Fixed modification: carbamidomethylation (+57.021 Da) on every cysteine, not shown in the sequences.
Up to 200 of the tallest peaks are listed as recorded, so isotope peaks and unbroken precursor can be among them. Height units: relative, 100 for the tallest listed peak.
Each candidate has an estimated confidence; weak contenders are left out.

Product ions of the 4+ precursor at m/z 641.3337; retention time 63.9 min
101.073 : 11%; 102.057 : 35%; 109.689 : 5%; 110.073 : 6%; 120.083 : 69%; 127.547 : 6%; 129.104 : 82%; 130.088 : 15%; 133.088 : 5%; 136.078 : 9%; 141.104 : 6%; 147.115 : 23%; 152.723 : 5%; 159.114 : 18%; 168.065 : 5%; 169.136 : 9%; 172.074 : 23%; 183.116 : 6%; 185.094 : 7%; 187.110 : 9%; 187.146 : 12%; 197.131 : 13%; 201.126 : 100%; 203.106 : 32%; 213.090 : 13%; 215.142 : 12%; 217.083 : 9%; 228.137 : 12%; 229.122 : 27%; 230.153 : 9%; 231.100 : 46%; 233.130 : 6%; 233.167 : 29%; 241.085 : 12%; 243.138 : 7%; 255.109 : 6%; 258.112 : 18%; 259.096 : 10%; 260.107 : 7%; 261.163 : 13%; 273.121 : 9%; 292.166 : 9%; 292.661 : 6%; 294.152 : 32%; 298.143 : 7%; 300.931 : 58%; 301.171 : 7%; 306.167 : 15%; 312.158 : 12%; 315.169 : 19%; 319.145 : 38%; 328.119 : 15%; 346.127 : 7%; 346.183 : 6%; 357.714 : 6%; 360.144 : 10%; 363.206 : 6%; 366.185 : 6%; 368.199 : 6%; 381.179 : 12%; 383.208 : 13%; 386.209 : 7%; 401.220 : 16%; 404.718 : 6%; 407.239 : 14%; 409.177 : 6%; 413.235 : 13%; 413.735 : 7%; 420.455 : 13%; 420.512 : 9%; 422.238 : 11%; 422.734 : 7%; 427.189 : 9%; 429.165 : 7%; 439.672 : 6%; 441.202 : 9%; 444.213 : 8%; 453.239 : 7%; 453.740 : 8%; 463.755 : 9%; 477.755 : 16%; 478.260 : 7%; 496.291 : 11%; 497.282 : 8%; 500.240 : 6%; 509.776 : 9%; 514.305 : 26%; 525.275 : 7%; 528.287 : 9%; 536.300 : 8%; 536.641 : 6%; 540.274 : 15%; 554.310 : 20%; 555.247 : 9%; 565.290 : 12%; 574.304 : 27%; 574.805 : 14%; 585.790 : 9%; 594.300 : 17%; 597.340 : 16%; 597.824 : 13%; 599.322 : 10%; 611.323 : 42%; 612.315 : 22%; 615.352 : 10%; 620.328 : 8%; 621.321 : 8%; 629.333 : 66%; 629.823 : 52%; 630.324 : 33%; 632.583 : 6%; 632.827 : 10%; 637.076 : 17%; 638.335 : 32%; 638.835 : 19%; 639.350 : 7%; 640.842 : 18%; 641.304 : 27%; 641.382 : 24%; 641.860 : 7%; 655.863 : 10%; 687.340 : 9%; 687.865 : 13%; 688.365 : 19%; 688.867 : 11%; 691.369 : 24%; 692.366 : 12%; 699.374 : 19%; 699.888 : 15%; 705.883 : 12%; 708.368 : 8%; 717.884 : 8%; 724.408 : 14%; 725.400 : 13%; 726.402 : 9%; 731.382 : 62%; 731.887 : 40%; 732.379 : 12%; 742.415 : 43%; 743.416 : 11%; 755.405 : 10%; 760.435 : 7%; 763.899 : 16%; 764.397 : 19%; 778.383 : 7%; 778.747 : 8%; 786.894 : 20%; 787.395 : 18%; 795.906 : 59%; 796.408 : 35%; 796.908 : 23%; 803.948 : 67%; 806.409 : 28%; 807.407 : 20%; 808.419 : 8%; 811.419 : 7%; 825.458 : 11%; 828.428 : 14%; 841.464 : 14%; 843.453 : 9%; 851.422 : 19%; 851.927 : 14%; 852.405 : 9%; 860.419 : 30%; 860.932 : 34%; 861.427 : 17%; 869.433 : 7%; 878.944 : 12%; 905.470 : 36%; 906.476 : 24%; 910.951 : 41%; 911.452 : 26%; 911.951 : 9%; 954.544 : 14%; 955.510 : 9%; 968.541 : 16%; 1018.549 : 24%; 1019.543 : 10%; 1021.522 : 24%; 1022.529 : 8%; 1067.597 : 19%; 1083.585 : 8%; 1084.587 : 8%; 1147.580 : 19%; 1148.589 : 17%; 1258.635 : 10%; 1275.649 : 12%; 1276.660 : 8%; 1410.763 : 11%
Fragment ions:
ion	m/z
Q immonium	101.073
E immonium	102.057
H immonium	110.073
F immonium	120.083
y1-H2O	129.104
y1-NH3	130.088
y1	147.115
int SV-CO	159.114
int NG	172.074
int SV	187.110
int TL-CO	187.146
int TL-H2O	197.131
a2	201.126
int TE-CO	203.106
int TE-H2O	213.090
int TL	215.142
int ES	217.083
int VQ	228.137
b2	229.122
y2-CH4SO	230.153
int TE	231.100
int FI-CO	233.167
int EE-H2O	241.085
int EI	243.138
int QE	258.112
int EE	259.096
int FI	261.163
int NGT	273.121
y2	294.152
b6-H2O²⁺	306.167
b6²⁺	315.169
int EES-H2O	328.119
int EES	346.127
y5²⁺	346.183
int TEE	360.144
b7-NH3²⁺	363.206
y9³⁺	383.208
int NGTL	386.209
int KNGT	401.220
y3	407.239
b8-H2O²⁺	413.235
b8-H2O²⁺+i	413.735
b8²⁺	422.238
int ESVQ	444.213
y7²⁺	453.239
y7²⁺+i	453.740
b9-H2O²⁺	477.755
b9-H2O²⁺+i	478.260
y8²⁺	509.776
b5	528.287
y4-H2O	536.300
y4	554.310
y9-H2O²⁺	565.290
y9²⁺	574.304
y9²⁺+i	574.805
b11-H2O²⁺	585.790
b6-H2O	611.323
b6-NH3	612.315
b6	629.333
y10-NH3²⁺	629.823
y10-NH3²⁺+i	630.324
precursor-NH3⁴⁺	637.076
y10²⁺	638.335
y10²⁺+i	638.835
y11-CH4SO²⁺	655.863
y11²⁺	687.865
y11²⁺+i	688.365
y11²⁺+2i	688.867
y5	691.369
y5+i	692.366
b13²⁺	708.368
b7-H2O	724.408
b7-NH3	725.400
b7-NH3+i	726.402
y12²⁺	731.382
y12²⁺+i	731.887
b7	742.415
b7+i	743.416
y20³⁺	778.747
y13-H2O²⁺	786.894
y13-H2O²⁺+i	787.395
y13²⁺	795.906
y13²⁺+i	796.408
y13²⁺+2i	796.908
y6	806.409
y6+i	807.407
b8-H2O	825.458
y14-CH4SO²⁺	828.428
y7-CH4SO	841.464
b8	843.453
y14-H2O²⁺	851.422
y14-H2O²⁺+i	851.927
y14²⁺	860.419
y7	905.470
y7+i	906.476
y15²⁺	910.951
y15²⁺+i	911.452
y15²⁺+2i	911.951
y8	1018.549
y8+i	1019.543
y9	1147.580
y9+i	1148.589
y10-NH3	1258.635
y10	1275.649
y10+i	1276.660
Call: DLKNGTLTEESVQEIVDHFIM(ox)K
Match confidence: firm
Alternative assignments: nothing close
Chemical formula: C111H180N28O39S; Explained intensity: 68%; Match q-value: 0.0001; Measured neutral mass: 2561.306 Da; Order taken from the database: D1-L2, K3-G5

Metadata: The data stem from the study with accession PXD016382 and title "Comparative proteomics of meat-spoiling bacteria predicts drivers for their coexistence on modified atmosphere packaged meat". Sample conditions: material: bacterial cells; medium: meat simulation medium; time: exponential growth phase. Peptides were generated by digestion with trypsin. Spectra were acquired by HCD fragmentation; the instrument was Q Exactive HF-X.